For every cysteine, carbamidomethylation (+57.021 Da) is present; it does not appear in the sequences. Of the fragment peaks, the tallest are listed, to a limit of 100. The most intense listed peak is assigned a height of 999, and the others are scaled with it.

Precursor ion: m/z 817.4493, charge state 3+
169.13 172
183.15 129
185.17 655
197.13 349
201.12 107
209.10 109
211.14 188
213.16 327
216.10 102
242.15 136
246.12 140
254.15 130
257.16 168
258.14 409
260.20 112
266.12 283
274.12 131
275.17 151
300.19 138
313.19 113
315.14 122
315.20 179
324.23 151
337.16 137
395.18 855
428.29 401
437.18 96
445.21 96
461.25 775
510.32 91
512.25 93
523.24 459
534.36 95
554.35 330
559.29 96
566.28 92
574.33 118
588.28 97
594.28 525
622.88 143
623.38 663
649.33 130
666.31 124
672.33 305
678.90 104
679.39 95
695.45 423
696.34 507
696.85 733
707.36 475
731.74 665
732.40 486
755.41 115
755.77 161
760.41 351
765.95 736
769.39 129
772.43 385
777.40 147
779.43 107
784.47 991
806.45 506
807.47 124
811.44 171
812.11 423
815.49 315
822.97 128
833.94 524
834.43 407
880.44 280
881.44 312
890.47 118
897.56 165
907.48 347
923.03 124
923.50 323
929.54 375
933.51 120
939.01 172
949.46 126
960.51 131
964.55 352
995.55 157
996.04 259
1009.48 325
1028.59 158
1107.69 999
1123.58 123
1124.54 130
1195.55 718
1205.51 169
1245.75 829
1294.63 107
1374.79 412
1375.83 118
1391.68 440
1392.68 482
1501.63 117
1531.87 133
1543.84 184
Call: WAHQALVTPSDHPLLPLIWQK (prob. 0.99)
Mods: none; Molecular formula: C117H176N30O28; Mass error: -0.4 ppm; Share of listed intensity explained: 42%; Organism: Homo sapiens; Precursor neutral mass: 2449.326 Da; Order not fixed by the main ion series: W1-A2, P9-D11, P13-L14, P16-L17, Q20-K21
Matched peaks: y_9 (1107.69), y_6 (784.47), b_3 (395.18), y_3 (461.25), y_19^3 (731.74), b_5 (594.28), b_15^2 (833.94), b_7 (806.45), b_6 (707.36), b_4 (523.24), y_2-NH3 (258.14), y_13^2 (772.43), y_17^2 (964.55), b_8 (907.48), y_9^2 (554.35), b_12^2 (672.33), b_18^2 13C (996.04), y_13 (1543.84), b_17^2 (939.01), prec-H2O^3 (811.44), y_2-H2O (257.16), y_7 (897.56), y_18^2 (1028.59), b_18^2 (995.55), int. PLL (324.23), y_2 (275.17), b_14^2 (777.40), y_10^2 (622.88), int. AHQ (337.16), y_14^2 (822.97), b_8-NH3 (890.47), y_4 (574.33), int. QAL (313.19), int. PSDH (437.18), int. PLLPL (534.36), a_5 (566.28)

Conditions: The sample analysed here came from Homo sapiens. Experimental condition: run type: fraction series; strain: Hep3B; material: cells; health: hepatocellular carcinoma; method: Q Exactive, data-dependent LC-MS/MS; fraction: fraction 20. The technique used to fragment the peptides was HCD.